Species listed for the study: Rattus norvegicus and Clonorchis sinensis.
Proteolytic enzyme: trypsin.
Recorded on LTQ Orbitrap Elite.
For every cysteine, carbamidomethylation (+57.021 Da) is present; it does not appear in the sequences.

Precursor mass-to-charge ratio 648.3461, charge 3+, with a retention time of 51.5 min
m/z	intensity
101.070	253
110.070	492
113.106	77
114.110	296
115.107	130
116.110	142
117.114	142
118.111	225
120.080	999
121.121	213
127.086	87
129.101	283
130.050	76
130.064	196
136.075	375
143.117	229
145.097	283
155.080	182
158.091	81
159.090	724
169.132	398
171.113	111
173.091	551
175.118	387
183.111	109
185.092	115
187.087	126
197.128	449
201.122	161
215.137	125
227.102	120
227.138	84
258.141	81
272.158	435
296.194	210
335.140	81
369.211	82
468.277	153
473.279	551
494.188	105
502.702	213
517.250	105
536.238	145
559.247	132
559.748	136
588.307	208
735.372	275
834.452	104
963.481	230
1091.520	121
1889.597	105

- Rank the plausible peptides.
  TAVVPVVWQEVFDQGLR
ID confidence: 0.98

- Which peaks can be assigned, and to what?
  101.070: immonium Q
120.080: immonium F
143.117: AV-CO internal
145.097: a(2)
155.080: b(2)-H2O
158.091: y(1)-NH3
159.090: immonium W
169.132: VP-CO internal
171.113: AV internal
173.091: b(2)
175.118: y(1)
197.128: VP internal
272.158: b(3)
296.194: VVP internal
468.277: b(5)
473.279: y(4)
588.307: y(5)
735.372: y(6)
963.481: y(8)

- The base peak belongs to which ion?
  m/z 120.080 is labelled immonium F, which refers to the immonium ion of phenylalanine.

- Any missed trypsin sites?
  No missed cleavages.

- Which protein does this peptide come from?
  beta-N-acetylhexosaminidase (CLF_105952, G7YPK0, Clonorchis sinensis), residues 983 to 999; it is shared, with other genes numbering 1.

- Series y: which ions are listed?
  y1, y4, y5, y6 and y8.